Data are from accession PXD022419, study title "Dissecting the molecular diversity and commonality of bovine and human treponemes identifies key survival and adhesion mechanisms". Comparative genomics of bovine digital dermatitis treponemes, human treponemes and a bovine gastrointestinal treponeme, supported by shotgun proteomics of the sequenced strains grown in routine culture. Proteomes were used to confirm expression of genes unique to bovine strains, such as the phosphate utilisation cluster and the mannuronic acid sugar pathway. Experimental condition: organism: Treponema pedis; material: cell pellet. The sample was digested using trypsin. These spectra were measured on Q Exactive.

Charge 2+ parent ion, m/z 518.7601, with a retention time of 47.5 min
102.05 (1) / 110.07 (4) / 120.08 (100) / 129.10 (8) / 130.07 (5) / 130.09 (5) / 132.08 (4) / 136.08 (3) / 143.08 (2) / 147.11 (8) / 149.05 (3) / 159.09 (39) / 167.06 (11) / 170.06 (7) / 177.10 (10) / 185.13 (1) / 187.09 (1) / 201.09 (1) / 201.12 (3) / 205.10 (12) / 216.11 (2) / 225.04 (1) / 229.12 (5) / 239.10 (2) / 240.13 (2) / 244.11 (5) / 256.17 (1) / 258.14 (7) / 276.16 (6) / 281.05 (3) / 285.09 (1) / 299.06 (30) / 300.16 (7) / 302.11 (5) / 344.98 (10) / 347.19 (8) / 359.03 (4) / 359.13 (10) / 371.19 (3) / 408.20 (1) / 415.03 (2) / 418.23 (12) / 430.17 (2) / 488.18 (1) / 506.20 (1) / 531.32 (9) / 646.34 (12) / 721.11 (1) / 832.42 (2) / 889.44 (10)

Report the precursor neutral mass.
By the relation M = (m/z − 1.00728) × 2, M is 1035.506 Da.

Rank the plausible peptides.
FGWDIAAEK 0.99

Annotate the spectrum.
102.05 -> imm. E | 120.08 -> imm. F | 129.10 -> y1-H2O | 130.09 -> y1-NH3 | 143.08 -> int(AA) | 147.11 -> y1 | 159.09 -> imm. W | 177.10 -> a2 | 185.13 -> int(IA) | 187.09 -> b2-H2O | 201.09 -> int(AE) | 201.12 -> int(DI-CO) | 205.10 -> b2 | 216.11 -> int(GW-CO) | 229.12 -> int(DI) | 244.11 -> int(GW) | 256.17 -> int(IAA) | 258.14 -> y2-H2O | 276.16 -> y2 | 300.16 -> int(DIA) | 302.11 -> int(WD) | 347.19 -> y3 | 359.13 -> int(GWD) | 371.19 -> int(DIAA) | 418.23 -> y4 | 506.20 -> b4 | 531.32 -> y5 | 646.34 -> y6 | 832.42 -> y7 | 889.44 -> y8

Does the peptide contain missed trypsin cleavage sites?
The peptide contains none.